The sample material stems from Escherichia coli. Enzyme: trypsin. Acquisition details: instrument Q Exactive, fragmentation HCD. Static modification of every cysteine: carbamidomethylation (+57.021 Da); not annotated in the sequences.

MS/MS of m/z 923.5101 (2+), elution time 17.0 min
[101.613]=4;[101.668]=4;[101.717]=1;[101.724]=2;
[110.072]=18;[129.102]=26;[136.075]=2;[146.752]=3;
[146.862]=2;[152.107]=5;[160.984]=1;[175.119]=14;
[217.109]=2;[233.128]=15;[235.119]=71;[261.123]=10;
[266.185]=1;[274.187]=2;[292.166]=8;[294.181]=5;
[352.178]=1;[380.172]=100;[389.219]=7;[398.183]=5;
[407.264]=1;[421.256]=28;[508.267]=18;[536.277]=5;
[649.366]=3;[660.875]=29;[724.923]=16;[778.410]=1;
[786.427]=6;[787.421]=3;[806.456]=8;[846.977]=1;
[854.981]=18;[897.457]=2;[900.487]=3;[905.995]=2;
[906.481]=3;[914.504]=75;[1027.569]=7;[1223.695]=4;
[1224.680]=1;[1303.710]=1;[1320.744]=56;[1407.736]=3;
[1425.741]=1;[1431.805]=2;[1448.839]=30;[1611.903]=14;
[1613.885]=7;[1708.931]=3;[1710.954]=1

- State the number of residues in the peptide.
  The peptide is 14 residues long.

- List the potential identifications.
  {"HPYKPK[Crotonyl]LQHIDFVR": 0.99}

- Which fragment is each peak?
  380.17 [b3-H2O], 914.50 [prec-H2O^2], 235.12 [b2], 1320.74 [y10], 1448.84 [y11], 660.88 [y10^2], 421.26 [y3], 110.07 [imm. H], 854.98 [y13^2], 508.27 [b4-H2O], 724.92 [y11^2], 233.13 [int PY-CO], 1611.90 [y12], 175.12 [y1], 261.12 [int PY], 806.46 [y12^2], 292.17 [int YK], 389.22 [int PYK], 1027.57 [y8], 786.43 [y6], 294.18 [int PK[Crotonyl]], 398.18 [b3], 1223.70 [y9], 649.37 [y5], 217.11 [b2-H2O], 274.19 [y2], 897.46 [y7-NH3], 136.08 [imm. Y], 1431.81 [y11-NH3], 266.19 [int PK[Crotonyl]-CO], 778.41 [b12-NH3^2], 407.26 [int PK[Crotonyl]L], 1303.71 [y10-NH3]

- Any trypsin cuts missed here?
  None.

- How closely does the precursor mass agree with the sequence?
  Theory gives m/z 923.5098; the error is then +0.4 ppm.

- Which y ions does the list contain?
  y1, y2, y3, y5, y6, y8, y9, y10, y11, y12 and y13.

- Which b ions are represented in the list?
  b2 and b3.